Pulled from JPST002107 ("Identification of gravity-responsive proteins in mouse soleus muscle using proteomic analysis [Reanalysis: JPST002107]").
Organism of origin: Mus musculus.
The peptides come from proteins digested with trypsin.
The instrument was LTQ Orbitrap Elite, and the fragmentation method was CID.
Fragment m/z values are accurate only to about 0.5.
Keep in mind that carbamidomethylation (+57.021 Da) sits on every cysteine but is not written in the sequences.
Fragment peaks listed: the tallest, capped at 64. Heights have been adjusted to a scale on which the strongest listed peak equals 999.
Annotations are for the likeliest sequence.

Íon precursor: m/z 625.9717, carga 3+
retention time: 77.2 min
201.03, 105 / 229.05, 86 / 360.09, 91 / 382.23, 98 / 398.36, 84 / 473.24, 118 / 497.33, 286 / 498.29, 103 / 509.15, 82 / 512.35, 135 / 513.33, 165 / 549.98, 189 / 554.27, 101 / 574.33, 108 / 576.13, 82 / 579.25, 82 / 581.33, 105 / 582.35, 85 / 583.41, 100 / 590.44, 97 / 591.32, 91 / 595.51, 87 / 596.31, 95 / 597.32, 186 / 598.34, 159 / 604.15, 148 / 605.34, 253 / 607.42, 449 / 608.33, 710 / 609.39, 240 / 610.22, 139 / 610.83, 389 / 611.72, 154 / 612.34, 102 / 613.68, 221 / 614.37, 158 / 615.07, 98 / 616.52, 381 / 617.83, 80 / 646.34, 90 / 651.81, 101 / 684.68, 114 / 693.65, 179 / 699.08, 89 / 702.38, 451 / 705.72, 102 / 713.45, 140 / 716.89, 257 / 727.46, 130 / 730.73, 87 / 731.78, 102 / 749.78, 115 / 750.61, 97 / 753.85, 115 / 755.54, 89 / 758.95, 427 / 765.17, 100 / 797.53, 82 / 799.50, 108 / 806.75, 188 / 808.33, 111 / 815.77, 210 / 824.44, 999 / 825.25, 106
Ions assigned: y5 = 574.33 | y7 +FS = 808.33 | y12^2+ = 702.38 | y13^2+ +I = 758.95 | y14^2+ +M = 824.44 | b3 +DIM = 360.09 | b10^2+ = 608.33 | b11^2+ +S = 651.81 | a2 = 201.03 | b4 or y8^2+ = 473.24
ID: DIMIEELSHFSNR[Deamidated]GAR - 65%; DIMIEELSHFSN[Deamidated]RGAR - 30%
The peaks do not settle the modification site.
Source protein: Myozenin-2 (Myoz2, Q9JJW5) | Protein's organism: Mus musculus